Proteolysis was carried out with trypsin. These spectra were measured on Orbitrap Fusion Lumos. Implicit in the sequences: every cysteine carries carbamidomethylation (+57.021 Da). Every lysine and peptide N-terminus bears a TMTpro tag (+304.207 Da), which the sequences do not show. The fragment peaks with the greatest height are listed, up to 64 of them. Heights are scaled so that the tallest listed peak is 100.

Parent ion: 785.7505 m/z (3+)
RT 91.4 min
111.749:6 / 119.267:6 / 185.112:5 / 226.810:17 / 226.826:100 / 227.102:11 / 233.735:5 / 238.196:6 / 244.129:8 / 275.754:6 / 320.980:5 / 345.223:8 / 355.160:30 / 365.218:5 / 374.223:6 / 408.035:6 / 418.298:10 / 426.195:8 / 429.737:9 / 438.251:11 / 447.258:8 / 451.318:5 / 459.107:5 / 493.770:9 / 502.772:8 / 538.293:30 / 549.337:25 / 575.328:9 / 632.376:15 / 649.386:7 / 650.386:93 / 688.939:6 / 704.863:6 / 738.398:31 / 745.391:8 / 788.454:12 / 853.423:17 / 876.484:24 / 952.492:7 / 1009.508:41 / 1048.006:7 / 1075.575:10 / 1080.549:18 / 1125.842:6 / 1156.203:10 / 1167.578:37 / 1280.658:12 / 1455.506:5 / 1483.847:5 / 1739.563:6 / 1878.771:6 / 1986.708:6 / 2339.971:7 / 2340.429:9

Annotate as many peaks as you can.
345.223 (y3) | 575.328 (y5) | 738.398 (y6) | 853.423 (y7) | 952.492 (y8) | 1009.508 (y9) | 1080.549 (y10) | 1167.578 (y11) | 1280.658 (y12) | 418.298 (b1) | 549.337 (b2) | 650.386 (b3) | 876.484 (b5) | 1075.575 (b7) | 632.376 (b3-18) | 227.102 (int PE) | 355.160 (int PEQ) | 426.195 (int PEQA)

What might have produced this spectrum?
IMTPEQALSAGVDYMVIGR
Conf.: 99%

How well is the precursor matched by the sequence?
The deviation from the calculated m/z of 785.7506 is -0.1 ppm.

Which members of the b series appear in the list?
b1, b2, b3, b5 and b7.

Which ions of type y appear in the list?
y3, y5, y6, y7, y8, y9, y10, y11 and y12.